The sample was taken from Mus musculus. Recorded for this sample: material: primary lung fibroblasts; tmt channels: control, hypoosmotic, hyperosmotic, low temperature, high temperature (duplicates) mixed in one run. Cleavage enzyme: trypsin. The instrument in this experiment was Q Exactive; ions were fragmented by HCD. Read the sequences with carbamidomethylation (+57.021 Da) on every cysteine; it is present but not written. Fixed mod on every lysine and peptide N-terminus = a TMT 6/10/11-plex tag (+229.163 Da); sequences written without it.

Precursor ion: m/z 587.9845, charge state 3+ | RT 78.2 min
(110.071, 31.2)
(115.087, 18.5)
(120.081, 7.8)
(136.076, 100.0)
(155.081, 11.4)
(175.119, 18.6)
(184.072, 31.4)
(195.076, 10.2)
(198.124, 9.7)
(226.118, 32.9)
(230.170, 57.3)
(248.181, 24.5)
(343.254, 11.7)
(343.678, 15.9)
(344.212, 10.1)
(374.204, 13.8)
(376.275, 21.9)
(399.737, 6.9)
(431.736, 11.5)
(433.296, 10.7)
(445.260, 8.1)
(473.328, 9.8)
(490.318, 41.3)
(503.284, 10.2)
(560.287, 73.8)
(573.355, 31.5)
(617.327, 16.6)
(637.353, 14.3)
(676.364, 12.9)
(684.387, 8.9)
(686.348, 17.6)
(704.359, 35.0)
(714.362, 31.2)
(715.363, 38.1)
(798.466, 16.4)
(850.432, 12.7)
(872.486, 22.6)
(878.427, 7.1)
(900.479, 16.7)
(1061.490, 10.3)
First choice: LCNSPVPQM(+15.99)GGK, secure
Chemical formula: C69[13C]8H130N18[15N]2O22S2
Monoisotopic mass: 1760.9319 Da
Intensity explained: 40%
Cleavages seen: 9 of 11
From protein: Thrombospondin-2 (Thbs2, Q03350)
Taxon: Mus musculus
Neutral mass: 1760.932 Da
Stretches of unproven order: P5-V6, P7-Q8
Fragment ions:
230.170: cleaved tag
343.254: b1
376.275: y1
399.737: y6-CH4SO^2
431.736: y6^2
433.296: y2
490.318: y3
503.284: b2
573.355: y4-CH4SO
617.327: b3
637.353: y4
676.364: a4
686.348: b4-H2O
704.359: b4
798.466: y6-CH4SO
872.486: a6
900.479: b6